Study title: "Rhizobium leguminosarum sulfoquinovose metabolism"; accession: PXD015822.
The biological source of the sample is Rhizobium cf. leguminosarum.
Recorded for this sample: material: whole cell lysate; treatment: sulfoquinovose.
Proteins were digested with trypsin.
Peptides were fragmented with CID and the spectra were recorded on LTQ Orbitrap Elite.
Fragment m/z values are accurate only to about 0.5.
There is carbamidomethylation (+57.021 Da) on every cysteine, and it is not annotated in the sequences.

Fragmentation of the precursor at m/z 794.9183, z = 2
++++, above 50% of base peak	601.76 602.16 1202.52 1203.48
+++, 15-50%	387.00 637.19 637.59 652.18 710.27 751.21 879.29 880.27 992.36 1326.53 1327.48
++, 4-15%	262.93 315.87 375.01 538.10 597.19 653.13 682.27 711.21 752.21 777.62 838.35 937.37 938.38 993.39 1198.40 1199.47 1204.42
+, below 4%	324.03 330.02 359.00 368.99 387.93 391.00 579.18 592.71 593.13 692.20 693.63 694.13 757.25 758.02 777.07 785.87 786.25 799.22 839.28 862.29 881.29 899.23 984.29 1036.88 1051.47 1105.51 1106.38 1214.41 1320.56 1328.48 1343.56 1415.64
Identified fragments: 601.76: y10^2 | 1202.52: y10 | 1203.48: y10 iso1 | 879.29: y7 | 880.27: y7 iso1 | 1327.48: b12-NH3 iso1 | 1326.53: b12-NH3 | 710.27: b7 | 652.18: y5 | 992.36: y8 | 637.19: y11^2 | 751.21: y6 | 387.00: b4 | 315.87: b3 | 993.39: y8 iso1 | 937.37: b9 | 711.21: b7 iso1 | 838.35: b8 | 597.19: b6 | 752.21: y6 iso1 | 938.38: b9 iso1 | 653.13: y5 iso1 | 682.27: a7 | 375.01: y3 | 538.10: y4 | 359.00: a4 | 692.20: b7-H2O | 1105.51: y9 | 579.18: b6-H2O | 1214.41: b11 | 387.93: b4 iso1 | 839.28: b8 iso1 | 1051.47: b10 | 862.29: y7-NH3 | 785.87: prec-H2O^2 | 368.99: b4-H2O | 1343.56: b12 | 1106.38: y9 iso1
Match: SDLAPLIQVNYEAR
ID confidence: 99%
Modifications: none
Mass error: -2.3 ppm
Share of listed intensity explained: 76%
Bonds covered: 10 of 13
Neutral mass: 1587.822 Da
Order not fixed by the main ion series: S1-L3, A13-R14